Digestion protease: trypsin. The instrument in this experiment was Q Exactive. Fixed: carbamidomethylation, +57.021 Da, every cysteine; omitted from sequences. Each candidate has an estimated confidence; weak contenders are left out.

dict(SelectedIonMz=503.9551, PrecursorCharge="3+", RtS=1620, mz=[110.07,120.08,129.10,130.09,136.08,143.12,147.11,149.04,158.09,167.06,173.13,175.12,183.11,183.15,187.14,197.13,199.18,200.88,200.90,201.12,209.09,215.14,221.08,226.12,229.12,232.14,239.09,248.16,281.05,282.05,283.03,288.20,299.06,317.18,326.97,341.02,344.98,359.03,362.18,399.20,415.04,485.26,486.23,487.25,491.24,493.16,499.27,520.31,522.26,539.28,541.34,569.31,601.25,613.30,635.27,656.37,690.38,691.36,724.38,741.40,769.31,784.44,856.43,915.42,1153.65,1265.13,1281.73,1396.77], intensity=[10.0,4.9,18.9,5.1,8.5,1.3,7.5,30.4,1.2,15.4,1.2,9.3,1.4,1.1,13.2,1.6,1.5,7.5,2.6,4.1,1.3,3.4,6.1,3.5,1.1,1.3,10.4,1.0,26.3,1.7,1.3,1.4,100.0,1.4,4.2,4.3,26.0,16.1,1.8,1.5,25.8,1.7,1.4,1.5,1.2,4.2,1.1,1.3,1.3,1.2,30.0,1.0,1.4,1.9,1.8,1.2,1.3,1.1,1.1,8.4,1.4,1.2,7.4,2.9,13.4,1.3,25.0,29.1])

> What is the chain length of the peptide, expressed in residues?
It has 13 residues.

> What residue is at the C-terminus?
Arginine, written R.

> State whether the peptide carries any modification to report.
No, none.

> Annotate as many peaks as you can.
  175.12 y1
  232.14 y2
  541.34 y5
  656.37 y6
  520.31 y9++
  1153.65 y10
  1281.73 y11
  1396.77 y12
  229.12 b2
  485.26 b8++
  158.09 y1-NH3
  690.38 y12-NH3++
  201.12 a2
  499.27 int. NIRD

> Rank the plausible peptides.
{"IDKNNIRDPVIGR": 0.99}

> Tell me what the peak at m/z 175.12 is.
m/z 175.12 = y1; the last residue (R), charge 1+.

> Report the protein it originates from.
Angiotensin-converting enzyme (LOC408536, A0A7M7IMZ9), residues 111 to 123.